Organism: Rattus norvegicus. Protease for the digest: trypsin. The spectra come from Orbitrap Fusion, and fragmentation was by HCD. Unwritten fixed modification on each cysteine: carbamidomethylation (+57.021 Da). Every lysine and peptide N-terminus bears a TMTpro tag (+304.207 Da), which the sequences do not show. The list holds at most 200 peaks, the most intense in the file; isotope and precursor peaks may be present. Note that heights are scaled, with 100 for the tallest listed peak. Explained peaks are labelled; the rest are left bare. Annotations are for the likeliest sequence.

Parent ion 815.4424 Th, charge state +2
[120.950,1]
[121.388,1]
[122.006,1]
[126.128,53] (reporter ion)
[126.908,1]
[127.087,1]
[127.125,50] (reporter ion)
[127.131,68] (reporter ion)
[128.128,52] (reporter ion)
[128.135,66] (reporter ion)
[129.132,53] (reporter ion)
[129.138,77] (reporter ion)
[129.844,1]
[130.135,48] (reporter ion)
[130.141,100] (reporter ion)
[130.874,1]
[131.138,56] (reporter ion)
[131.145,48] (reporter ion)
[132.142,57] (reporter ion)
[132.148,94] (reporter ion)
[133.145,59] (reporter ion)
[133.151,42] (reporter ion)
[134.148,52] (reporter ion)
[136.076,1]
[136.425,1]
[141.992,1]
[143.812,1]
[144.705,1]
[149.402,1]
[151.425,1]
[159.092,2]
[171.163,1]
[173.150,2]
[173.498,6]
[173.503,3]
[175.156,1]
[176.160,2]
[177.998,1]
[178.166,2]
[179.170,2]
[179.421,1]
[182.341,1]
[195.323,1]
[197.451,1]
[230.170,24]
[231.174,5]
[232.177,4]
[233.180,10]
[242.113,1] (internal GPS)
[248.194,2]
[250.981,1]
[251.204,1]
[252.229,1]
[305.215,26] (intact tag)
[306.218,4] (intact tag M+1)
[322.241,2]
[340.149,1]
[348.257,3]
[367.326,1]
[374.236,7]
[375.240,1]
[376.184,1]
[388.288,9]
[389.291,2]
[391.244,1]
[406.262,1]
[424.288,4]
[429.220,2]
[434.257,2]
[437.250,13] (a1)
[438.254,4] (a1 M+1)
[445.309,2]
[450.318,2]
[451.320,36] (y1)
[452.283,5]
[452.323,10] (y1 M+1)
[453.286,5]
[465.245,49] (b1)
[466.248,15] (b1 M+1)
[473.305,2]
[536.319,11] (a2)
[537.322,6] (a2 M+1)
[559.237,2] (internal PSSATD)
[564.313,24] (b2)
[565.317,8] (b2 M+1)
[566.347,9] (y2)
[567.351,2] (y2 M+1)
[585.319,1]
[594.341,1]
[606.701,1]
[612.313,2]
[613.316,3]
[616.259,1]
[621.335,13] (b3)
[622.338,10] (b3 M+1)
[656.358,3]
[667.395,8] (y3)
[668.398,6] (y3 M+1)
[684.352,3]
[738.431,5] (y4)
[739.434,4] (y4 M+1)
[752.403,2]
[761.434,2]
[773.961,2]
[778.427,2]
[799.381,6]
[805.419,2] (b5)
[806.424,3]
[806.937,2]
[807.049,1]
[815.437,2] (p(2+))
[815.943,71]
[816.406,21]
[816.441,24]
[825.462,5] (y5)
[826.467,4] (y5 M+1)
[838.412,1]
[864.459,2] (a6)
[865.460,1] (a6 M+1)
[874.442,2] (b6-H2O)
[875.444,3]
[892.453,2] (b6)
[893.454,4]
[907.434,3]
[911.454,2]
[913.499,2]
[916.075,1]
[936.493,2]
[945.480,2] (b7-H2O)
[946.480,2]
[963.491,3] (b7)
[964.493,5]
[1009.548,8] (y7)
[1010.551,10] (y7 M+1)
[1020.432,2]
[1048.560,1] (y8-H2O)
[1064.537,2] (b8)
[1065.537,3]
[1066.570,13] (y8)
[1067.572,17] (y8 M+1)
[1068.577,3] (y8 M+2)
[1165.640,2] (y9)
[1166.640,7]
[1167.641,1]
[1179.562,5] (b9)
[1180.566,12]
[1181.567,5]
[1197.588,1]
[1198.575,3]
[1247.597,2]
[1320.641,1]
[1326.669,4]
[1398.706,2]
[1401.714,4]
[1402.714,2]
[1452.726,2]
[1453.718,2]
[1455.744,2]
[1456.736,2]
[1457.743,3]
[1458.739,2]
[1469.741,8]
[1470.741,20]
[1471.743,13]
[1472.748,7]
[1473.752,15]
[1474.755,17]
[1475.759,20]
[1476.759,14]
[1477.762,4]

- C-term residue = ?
  The residue is lysine (K).

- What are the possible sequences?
  CVGPSSATDK
Assignment confidence: 99%